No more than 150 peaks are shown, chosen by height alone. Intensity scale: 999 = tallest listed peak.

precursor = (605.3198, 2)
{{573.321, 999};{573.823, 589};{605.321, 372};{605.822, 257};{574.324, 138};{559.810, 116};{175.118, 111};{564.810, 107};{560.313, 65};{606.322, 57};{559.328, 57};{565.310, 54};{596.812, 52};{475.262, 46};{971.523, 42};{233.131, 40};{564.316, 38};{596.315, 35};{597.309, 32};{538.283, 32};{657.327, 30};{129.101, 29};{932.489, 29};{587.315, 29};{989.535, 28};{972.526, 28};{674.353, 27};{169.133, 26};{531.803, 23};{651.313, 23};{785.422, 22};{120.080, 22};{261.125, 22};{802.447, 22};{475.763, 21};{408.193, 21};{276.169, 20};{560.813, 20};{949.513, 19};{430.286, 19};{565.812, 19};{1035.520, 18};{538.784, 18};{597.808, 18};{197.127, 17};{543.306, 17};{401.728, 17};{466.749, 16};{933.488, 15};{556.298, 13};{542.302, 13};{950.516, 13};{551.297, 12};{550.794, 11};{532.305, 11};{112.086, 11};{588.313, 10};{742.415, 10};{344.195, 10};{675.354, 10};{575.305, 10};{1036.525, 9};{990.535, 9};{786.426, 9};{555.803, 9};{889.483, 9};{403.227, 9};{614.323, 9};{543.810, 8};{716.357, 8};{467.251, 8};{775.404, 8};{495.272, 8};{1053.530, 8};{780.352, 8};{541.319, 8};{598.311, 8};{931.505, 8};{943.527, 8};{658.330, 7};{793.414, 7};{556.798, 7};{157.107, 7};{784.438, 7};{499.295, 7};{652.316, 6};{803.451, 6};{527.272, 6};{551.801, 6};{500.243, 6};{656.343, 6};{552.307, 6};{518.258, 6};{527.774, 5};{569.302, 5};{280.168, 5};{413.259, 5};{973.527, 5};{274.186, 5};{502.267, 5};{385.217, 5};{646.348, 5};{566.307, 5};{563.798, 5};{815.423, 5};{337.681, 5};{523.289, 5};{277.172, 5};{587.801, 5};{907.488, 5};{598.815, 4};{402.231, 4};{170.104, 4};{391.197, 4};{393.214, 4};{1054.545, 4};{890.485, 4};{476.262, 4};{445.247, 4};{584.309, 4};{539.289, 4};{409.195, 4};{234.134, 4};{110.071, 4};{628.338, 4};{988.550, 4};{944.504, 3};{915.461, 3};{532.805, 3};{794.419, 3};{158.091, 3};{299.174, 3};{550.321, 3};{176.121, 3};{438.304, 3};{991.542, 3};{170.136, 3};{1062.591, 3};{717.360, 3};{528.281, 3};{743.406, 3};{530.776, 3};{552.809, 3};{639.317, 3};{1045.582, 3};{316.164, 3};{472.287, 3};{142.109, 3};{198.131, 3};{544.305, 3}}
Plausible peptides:
1) M[+15.9949]LFKDEVRR (0.99)
Chemical formula: C52H88N16O15S
Share of listed intensity explained: 80%
Backbone bonds with an ion: 7 of 8
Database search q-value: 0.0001
Species: Flavobacterium johnsoniae
Residues the ladder does not order: V7-R8
Peak assignments: [(112.086, "imm R-NH3"), (120.080, "imm F"), (157.107, "y1-H2O"), (158.091, "y1-NH3"), (175.118, "y1"), (176.121, "y1 13C"), (197.127, "b2-CH4SO"), (198.131, "b2-CH4SO 13C"), (233.131, "a2"), (234.134, "a2 13C"), (261.125, "b2"), (280.168, "y4 2+"), (337.681, "y5 2+"), (344.195, "b3-CH4SO"), (385.217, "internal EVR"), (391.197, "internal FKD"), (393.214, "y6-NH3 2+"), (401.728, "y6 2+"), (402.231, "y6 2+ 13C"), (408.193, "b3"), (409.195, "b3 13C"), (413.259, "y3-NH3"), (430.286, "y3"), (466.749, "y7-NH3 2+"), (467.251, "y7-NH3 2+ 13C"), (472.287, "b4-CH4SO"), (475.262, "y7 2+"), (475.763, "y7 2+ 13C"), (476.262, "y7 2+ 13C2"), (500.243, "internal DEVR"), (523.289, "y8-NH3 2+"), (531.803, "y8 2+"), (532.305, "y8 2+ 13C"), (532.805, "y8 2+ 13C2"), (541.319, "y4-H2O"), (542.302, "y4-NH3"), (559.328, "y4"), (573.321, "precursor-CH4SO 2+"), (573.823, "precursor-CH4SO 2+ 13C"), (574.324, "precursor-CH4SO 2+ 13C2"), (587.315, "b5-CH4SO"), (588.313, "b5-CH4SO 13C"), (596.315, "precursor-H2O 2+"), (596.812, "precursor-NH3 2+"), (597.309, "precursor-NH3 2+ 13C"), (597.808, "precursor-NH3 2+ 13C2"), (598.311, "precursor-NH3 2+ 13C3"), (605.321, "precursor 2+"), (605.822, "precursor 2+ 13C"), (606.322, "precursor 2+ 13C2"), (651.313, "b5"), (652.316, "b5 13C"), (656.343, "y5-H2O"), (657.327, "y5-NH3"), (658.330, "y5-NH3 13C"), (674.353, "y5"), (675.354, "y5 13C"), (716.357, "b6-CH4SO"), (717.360, "b6-CH4SO 13C"), (780.352, "b6"), (784.438, "y6-H2O"), (785.422, "y6-NH3"), (786.426, "y6-NH3 13C"), (802.447, "y6"), (803.451, "y6 13C"), (815.423, "b7-CH4SO"), (931.505, "y7-H2O"), (932.489, "y7-NH3"), (933.488, "y7-NH3 13C"), (949.513, "y7"), (950.516, "y7 13C"), (971.523, "b8-CH4SO"), (972.526, "b8-CH4SO 13C"), (973.527, "b8-CH4SO 13C2"), (1035.520, "b8"), (1036.525, "b8 13C"), (1062.591, "y8")]

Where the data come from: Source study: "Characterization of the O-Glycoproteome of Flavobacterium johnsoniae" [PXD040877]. Sample: Flavobacterium johnsoniae UW101. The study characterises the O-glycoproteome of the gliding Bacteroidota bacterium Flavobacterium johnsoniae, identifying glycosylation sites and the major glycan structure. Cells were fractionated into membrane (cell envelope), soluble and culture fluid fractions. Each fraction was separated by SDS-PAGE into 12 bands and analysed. The proteins underwent trypsin digestion. Mass spectrometer: Orbitrap Fusion Lumos.